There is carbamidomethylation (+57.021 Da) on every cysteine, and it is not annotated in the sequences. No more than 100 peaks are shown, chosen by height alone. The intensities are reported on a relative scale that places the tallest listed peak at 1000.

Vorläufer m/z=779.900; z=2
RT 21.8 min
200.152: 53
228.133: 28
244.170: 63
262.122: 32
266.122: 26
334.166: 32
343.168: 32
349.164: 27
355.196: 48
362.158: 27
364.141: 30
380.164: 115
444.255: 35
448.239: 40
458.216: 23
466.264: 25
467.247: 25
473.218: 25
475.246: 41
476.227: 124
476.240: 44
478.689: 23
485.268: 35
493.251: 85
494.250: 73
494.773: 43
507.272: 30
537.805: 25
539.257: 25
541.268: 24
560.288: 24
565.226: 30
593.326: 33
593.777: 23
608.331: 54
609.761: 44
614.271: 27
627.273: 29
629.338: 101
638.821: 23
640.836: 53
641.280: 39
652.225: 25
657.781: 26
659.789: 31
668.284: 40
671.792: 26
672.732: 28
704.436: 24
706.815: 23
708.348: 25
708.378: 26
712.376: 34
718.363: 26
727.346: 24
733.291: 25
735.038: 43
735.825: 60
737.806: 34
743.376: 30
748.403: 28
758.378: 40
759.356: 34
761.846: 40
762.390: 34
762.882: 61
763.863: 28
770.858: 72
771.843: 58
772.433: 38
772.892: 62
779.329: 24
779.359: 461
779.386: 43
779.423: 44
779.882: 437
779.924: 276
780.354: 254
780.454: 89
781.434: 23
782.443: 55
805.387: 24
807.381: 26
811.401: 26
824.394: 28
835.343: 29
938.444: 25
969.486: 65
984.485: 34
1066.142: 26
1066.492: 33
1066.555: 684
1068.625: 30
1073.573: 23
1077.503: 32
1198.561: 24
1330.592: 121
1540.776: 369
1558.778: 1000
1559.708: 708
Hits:
1. QHNIPVYYTAQPK | 95%
Chemical formula: C72H107N19O20
Calculated mass: 1557.7940 Da
Backbone bonds with an ion: 5 of 12
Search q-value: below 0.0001
Protein match: Enterobactin synthase component B (entB, P0ADI5)
Location: 69-81
Measured neutral mass: 1557.785 Da
Order taken from the database: Q1-H2, V6-Q11, P12-K13
Marked peaks:
m/z 244.170: y2
m/z 969.486: y8
m/z 1066.555: y9
m/z 266.122: b2
m/z 380.164: b3
m/z 493.251: b4
m/z 355.196: y3-17
m/z 476.240: y8-18^2
m/z 638.821: y11-17^2
m/z 362.158: b3-18
m/z 475.246: b4-18
m/z 476.227: b4-17

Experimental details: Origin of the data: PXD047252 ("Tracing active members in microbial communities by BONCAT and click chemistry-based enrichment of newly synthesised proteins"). The study covers Saccharomyces cerevisiae and Escherichia coli str. K-12 substr. W3110. Sample details: extract: newly synthesised protein eluate (amino acid-blocked streptavidin beads). The protease used was trypsin. Spectrometer: Bruker Daltonics timsTOF series.